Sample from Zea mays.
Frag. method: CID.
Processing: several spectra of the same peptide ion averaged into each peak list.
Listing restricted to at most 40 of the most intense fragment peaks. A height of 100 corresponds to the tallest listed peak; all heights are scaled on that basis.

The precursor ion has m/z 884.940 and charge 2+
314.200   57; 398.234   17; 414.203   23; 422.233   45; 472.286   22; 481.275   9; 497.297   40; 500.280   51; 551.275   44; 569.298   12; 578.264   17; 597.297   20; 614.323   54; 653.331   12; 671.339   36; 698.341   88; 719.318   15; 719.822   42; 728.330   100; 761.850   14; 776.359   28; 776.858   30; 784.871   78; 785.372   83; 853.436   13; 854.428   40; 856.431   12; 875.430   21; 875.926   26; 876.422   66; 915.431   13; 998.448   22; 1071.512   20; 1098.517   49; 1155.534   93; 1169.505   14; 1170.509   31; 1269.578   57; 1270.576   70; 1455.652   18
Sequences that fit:
#1 TVIWNGPM(ox)GVFEFQK (firm, 99%)
Modified residues: oxidation on M8
Elemental formula: C83H121N19O22S
Monoisotopic mass: 1767.8654 Da
Explained intensity: 85%
Matched peaks:
314.200   57 "b3"; 398.234   17 "?"; 414.203   23 "internal-IWN"; 422.233   45 "y3"; 472.286   22 "a4"; 481.275   9 "?"; 497.297   40 "?"; 500.280   51 "b4"; 551.275   44 "y4"; 569.298   12 "?"; 578.264   17 "?"; 597.297   20 "b5-NH3"; 614.323   54 "b5"; 653.331   12 "b6-H2O"; 671.339   36 "b6"; 698.341   88 "y5"; 719.318   15 "y12-H2O++"; 719.822   42 "y12-NH3++"; 728.330   100 "y12++"; 761.850   14 "?"; 776.359   28 "y13-NH3++"; 776.858   30 "y13-NH3++ iso1"; 784.871   78 "y13++"; 785.372   83 "y13++ iso1"; 853.436   13 "?"; 854.428   40 "y7"; 856.431   12 "?"; 875.430   21 "?"; 875.926   26 "prec-H2O++"; 876.422   66 "prec-NH3++"; 915.431   13 "b8"; 998.448   22 "?"; 1071.512   20 "b10"; 1098.517   49 "y9"; 1155.534   93 "y10"; 1169.505   14 "?"; 1170.509   31 "?"; 1269.578   57 "y11"; 1270.576   70 "y11 iso1"; 1455.652   18 "y12"